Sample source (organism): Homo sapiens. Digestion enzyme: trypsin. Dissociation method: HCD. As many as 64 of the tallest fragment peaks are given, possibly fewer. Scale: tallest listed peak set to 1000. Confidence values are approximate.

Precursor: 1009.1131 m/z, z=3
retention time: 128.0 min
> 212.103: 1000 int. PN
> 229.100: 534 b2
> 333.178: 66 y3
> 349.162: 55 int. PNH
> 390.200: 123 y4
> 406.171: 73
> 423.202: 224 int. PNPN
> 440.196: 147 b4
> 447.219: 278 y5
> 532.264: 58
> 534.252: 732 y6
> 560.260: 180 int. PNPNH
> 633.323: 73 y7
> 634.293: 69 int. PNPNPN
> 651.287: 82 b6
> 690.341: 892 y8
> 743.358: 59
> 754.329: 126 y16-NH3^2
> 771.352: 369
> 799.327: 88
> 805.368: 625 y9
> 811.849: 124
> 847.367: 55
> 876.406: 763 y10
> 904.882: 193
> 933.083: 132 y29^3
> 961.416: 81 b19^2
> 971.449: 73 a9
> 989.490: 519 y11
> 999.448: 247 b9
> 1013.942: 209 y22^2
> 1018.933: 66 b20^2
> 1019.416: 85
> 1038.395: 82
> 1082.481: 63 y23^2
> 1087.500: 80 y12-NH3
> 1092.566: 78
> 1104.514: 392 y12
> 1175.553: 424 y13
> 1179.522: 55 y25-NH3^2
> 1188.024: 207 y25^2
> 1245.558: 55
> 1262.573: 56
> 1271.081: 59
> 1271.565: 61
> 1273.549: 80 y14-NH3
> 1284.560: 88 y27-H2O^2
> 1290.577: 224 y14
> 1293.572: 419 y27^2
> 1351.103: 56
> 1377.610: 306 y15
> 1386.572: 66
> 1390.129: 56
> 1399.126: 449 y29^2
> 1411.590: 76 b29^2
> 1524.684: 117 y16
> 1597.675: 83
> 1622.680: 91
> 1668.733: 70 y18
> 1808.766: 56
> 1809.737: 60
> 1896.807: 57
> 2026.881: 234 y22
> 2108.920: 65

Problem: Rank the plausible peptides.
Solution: PMPNPNPNHPSSSGSFSDADLADGVSGGEGK, probability 99%